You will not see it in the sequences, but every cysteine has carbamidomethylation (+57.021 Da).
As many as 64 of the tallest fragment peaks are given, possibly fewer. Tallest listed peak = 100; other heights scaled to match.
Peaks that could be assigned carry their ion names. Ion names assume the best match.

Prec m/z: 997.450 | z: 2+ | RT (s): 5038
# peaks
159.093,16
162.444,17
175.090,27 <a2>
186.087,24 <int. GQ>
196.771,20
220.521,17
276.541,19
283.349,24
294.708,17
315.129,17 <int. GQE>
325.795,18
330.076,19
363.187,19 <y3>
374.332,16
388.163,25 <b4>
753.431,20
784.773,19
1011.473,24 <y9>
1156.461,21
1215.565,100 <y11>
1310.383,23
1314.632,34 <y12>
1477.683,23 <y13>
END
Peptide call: MAGQEYVGFSNATFQSEK
Confidence: very likely, 90%
Elemental formula: C87H128N22O30S; Calculated monoisotopic mass: 1992.8887 Da; Matched intensity: 53%; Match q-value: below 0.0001; Residues the ladder does not order: M1-Q4, G8-F9, S10-Q15, S16-K18

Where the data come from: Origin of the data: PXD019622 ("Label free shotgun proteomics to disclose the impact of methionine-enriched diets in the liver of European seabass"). Sample organism: Dicentrarchus labrax. The sample: material: liver; time: 85 days of feeding. Proteolysis: trypsin. Instrument of acquisition: Q Exactive.